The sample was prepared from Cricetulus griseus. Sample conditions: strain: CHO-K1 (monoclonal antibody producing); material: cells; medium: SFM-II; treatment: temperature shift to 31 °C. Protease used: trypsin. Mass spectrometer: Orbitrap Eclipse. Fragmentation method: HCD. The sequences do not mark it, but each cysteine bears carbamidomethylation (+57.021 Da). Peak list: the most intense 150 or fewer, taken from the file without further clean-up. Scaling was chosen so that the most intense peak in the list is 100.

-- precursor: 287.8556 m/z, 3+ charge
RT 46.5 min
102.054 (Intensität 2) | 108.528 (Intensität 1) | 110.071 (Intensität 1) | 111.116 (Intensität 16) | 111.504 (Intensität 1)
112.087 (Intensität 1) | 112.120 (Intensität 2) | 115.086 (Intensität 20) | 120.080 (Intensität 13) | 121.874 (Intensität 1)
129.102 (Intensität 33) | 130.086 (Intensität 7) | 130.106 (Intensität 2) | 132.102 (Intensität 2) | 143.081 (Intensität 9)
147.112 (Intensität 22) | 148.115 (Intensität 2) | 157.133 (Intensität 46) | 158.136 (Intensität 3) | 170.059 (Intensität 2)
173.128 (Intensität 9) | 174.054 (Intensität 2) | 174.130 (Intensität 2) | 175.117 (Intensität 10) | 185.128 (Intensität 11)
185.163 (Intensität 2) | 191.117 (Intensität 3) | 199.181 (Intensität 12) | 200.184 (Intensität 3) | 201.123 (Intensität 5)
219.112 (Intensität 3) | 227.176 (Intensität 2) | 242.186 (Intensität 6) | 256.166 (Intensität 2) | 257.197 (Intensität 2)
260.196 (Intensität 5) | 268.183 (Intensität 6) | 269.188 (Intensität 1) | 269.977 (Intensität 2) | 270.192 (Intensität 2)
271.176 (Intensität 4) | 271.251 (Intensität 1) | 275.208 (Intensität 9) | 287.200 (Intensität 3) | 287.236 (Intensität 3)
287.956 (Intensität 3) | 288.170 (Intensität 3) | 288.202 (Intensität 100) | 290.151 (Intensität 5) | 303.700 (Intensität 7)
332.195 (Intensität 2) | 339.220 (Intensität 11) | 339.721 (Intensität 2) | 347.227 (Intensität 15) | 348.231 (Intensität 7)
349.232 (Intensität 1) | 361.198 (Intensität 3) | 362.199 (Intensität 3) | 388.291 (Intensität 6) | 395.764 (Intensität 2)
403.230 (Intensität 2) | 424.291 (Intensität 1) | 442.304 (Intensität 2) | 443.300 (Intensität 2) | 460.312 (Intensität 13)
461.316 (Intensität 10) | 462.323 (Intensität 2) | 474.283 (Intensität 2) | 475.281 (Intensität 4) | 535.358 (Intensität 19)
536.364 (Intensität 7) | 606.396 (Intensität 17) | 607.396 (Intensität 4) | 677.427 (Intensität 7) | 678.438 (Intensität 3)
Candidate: ALAAFLKK
Match confidence: 0.99
Chemical formula: C42H72N10O9; Mass error: -3.9 ppm; Matched intensity: 51%; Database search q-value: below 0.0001; Organism: Cricetulus griseus; Measured neutral mass: 860.545 Da
Fragment assignments:
- 115.086: internal-AA-CO
- 120.080: imm. F
- 129.102: y1-H2O
- 130.086: y1-NH3
- 130.106: y1-H2O 13C
- 143.081: internal-AA
- 147.112: y1
- 148.115: y1 13C
- 157.133: a2
- 158.136: a2 13C
- 185.128: b2
- 191.117: internal-AF-CO
- 219.112: internal-AF
- 242.186: internal-LK
- 256.166: b3
- 257.197: y2-H2O
- 268.183: y4(2+)
- 275.208: y2
- 290.151: internal-AAF
- 303.700: y5(2+)
- 332.195: internal-AFL
- 339.220: y6(2+)
- 339.721: y6(2+) 13C
- 388.291: y3
- 395.764: y7(2+)
- 403.230: internal-LAAF
- 535.358: y4
- 536.364: y4 13C
- 606.396: y5
- 607.396: y5 13C
- 677.427: y6